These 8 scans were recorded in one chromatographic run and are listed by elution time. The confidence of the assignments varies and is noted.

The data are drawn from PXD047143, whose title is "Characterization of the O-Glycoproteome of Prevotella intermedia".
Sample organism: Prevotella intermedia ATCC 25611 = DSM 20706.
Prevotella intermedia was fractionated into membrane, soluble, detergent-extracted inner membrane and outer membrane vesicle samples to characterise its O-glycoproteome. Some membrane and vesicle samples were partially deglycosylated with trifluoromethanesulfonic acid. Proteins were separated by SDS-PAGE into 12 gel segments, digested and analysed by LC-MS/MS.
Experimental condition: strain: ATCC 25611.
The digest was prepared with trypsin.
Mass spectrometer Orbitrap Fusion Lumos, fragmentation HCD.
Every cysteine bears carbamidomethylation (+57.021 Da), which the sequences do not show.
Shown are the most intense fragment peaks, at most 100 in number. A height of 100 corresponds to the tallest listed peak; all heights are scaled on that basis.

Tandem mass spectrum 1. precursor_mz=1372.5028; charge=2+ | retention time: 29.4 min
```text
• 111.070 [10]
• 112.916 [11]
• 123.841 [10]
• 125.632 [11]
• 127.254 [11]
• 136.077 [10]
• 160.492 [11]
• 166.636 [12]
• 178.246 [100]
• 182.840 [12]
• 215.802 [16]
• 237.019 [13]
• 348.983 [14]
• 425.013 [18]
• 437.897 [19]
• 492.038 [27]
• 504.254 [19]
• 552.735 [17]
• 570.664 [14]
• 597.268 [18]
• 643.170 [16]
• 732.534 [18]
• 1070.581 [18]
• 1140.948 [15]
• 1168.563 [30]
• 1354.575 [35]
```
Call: no peptide assigned

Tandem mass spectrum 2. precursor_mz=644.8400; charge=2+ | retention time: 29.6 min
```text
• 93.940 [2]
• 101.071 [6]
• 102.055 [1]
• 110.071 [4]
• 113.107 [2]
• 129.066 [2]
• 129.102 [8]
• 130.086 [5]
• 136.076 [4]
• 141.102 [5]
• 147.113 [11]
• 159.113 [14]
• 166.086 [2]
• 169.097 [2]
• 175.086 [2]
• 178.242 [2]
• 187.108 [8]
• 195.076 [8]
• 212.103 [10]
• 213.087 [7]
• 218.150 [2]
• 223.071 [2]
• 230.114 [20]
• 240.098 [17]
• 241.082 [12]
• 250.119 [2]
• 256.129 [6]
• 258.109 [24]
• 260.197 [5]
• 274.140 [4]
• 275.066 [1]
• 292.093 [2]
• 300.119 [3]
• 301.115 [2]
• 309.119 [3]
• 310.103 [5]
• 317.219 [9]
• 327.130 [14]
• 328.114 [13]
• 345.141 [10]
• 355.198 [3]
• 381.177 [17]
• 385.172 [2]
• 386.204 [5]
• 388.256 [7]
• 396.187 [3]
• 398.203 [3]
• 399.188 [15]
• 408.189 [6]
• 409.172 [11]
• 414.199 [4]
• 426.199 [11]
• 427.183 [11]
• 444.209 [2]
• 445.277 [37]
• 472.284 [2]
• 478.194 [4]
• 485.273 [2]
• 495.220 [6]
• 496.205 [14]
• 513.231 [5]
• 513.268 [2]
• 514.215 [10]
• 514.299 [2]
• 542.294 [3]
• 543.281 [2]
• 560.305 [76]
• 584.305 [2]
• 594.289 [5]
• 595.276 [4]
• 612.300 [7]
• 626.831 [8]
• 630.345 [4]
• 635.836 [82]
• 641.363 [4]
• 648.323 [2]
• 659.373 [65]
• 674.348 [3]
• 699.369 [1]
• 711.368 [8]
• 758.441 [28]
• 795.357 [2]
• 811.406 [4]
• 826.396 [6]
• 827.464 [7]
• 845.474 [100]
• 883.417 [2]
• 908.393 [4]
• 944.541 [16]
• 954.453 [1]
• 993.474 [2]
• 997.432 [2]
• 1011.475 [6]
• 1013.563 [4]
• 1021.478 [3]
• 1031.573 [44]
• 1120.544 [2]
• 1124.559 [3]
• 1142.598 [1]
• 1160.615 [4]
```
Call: no peptide assigned

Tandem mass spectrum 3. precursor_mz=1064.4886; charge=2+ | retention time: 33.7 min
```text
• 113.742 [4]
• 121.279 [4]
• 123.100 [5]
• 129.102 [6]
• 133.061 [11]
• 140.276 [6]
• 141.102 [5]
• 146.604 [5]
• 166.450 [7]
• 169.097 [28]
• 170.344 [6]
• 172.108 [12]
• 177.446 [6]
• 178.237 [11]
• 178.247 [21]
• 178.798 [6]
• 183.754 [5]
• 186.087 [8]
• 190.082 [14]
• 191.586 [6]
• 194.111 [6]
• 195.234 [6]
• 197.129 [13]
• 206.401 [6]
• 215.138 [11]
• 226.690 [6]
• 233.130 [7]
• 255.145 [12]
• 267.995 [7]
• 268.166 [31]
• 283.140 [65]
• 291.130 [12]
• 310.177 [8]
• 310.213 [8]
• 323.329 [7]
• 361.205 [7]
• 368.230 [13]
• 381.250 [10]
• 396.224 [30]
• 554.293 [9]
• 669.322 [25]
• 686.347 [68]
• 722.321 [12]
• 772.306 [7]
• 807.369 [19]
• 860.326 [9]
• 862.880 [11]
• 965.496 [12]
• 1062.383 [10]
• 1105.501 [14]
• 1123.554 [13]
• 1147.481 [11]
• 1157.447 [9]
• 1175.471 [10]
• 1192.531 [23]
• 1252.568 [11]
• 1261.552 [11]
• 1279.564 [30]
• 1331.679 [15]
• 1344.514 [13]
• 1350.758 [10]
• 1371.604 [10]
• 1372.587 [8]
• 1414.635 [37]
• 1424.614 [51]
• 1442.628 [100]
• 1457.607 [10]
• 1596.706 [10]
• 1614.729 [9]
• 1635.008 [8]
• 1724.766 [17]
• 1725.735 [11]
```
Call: not identified

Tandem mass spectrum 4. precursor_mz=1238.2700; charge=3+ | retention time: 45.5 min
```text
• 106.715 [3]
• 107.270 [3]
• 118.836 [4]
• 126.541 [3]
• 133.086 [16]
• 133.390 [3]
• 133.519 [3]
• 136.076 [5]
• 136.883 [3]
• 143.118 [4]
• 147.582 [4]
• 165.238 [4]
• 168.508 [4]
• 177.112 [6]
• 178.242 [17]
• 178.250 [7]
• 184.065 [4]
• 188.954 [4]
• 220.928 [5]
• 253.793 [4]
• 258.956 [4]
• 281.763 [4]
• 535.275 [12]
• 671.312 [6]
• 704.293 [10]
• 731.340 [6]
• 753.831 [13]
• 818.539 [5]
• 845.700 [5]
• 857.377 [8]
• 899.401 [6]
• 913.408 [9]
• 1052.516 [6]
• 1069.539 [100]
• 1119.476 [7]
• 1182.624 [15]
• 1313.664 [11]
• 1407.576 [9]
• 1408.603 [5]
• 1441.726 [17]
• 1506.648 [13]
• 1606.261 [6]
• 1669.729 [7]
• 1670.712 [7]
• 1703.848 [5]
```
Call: unassigned

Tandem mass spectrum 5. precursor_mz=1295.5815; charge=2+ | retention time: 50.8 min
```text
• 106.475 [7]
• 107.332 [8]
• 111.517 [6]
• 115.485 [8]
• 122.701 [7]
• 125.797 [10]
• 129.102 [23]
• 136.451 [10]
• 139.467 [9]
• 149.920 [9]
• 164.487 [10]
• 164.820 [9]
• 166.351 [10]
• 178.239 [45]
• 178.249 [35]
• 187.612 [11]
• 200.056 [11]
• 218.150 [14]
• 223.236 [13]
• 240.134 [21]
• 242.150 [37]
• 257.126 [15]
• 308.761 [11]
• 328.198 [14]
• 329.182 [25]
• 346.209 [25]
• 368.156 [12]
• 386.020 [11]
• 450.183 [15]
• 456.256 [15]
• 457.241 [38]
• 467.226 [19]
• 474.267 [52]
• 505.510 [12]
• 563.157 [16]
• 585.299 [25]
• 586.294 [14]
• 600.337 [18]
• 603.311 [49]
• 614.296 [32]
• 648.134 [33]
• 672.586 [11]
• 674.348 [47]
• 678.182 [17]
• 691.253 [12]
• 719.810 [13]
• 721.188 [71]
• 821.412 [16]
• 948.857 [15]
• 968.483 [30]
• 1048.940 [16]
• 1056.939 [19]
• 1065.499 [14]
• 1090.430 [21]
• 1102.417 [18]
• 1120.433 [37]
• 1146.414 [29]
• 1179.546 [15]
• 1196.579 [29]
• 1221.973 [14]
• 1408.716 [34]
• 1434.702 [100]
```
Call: unidentified

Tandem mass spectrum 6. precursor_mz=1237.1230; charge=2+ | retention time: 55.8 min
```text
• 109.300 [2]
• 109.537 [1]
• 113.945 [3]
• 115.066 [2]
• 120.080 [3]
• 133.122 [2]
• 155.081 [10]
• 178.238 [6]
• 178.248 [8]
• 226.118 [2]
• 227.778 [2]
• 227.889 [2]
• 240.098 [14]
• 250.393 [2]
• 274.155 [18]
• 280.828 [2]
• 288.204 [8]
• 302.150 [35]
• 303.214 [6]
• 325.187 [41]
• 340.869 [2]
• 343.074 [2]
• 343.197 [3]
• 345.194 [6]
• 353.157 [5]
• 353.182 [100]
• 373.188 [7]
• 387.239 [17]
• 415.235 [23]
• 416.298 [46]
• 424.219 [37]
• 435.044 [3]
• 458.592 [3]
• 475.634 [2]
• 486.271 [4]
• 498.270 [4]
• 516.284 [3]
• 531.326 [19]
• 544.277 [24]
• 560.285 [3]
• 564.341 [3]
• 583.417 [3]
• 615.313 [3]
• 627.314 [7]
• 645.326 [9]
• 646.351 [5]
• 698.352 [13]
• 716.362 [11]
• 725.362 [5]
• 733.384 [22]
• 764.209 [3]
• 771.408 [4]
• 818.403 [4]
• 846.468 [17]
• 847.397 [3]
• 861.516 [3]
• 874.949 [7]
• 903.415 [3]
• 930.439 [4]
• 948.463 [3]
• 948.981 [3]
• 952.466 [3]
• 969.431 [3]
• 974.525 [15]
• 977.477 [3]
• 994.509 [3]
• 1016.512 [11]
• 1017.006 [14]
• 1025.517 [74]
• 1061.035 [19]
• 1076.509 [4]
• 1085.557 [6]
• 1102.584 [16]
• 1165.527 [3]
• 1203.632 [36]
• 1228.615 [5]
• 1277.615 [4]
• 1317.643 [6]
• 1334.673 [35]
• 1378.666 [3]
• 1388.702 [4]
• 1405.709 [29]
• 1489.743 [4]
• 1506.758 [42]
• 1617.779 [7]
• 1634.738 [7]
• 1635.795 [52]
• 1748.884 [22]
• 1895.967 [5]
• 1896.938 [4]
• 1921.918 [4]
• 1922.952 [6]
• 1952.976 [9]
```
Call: not identified

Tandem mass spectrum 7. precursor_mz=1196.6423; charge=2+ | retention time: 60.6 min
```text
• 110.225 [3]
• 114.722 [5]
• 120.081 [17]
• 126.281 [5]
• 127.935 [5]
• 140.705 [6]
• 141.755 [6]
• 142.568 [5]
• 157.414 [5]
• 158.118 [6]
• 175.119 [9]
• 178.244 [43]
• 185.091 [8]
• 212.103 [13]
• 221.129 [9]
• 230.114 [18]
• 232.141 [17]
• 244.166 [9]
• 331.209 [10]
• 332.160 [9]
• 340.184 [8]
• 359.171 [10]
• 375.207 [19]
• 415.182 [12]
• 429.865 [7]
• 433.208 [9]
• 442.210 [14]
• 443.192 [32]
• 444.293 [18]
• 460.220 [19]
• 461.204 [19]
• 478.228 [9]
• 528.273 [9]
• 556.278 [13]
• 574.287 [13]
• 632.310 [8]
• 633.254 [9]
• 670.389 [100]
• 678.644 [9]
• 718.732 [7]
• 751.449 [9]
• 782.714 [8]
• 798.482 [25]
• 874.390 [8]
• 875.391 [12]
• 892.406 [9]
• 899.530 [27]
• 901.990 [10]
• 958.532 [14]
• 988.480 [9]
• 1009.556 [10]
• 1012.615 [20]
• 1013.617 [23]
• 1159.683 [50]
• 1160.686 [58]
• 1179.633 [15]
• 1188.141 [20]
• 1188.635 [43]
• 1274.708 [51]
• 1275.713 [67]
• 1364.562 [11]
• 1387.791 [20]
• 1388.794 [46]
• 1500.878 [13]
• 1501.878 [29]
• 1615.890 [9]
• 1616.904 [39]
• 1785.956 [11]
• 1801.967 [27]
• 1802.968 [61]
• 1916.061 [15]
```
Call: unassigned

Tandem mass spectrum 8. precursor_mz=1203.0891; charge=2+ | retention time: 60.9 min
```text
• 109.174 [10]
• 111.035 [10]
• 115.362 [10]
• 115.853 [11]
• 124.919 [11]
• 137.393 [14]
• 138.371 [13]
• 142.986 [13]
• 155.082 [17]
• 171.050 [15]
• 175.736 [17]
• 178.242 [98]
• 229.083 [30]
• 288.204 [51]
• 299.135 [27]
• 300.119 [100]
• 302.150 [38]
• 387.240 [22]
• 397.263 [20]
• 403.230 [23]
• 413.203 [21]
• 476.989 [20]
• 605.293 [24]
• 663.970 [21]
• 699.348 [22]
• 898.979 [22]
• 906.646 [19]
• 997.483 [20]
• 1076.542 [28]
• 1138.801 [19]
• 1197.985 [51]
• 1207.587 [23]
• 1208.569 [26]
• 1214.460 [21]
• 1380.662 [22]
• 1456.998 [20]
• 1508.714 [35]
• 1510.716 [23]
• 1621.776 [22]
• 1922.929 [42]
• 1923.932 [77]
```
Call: FLGFHPFLDNFTQGSFFDLR, weak, 45%
Identified fragments:
m/z 288.204: y(2)
m/z 403.230: y(3)
m/z 699.348: b(6)
m/z 1621.776: b(14)
m/z 1922.929: y(16)-18
m/z 1923.932: y(16)-17